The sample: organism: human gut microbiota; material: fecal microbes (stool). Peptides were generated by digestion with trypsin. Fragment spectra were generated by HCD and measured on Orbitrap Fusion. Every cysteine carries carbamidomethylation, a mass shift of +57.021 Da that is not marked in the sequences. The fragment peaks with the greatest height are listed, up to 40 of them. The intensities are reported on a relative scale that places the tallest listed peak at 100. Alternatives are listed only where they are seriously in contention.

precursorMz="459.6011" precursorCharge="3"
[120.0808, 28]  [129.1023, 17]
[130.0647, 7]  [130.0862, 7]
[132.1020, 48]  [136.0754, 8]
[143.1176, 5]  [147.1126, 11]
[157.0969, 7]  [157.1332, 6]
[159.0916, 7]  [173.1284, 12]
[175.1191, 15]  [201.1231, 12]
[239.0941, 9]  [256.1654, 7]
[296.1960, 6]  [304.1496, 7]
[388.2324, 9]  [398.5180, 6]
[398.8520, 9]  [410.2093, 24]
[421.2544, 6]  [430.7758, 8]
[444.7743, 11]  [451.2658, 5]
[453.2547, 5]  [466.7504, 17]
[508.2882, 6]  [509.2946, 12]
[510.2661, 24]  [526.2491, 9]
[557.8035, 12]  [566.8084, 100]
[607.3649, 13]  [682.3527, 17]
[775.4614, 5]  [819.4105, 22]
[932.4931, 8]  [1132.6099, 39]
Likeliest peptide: LSLHRPALEDLL
Certainty: 0.99
Formula: C62H105N17O18
Matched intensity: 50%
Cleavages seen: 8 of 11
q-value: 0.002
Peptide ends: one end was not made by the enzyme
Peak identities: b(10)++ at 566.81, y(1) at 132.10, b(10) at 1132.61, b(5) at 607.36, b(2) at 201.12, b(9)++ at 509.29, b(10)-H2O++ at 557.80, a(2) at 173.13, b(8)++ at 444.77, internal PALED at 526.25, b(7)++ at 388.23, b(3)-H2O at 296.20, b(4) at 451.27, b(7) at 775.46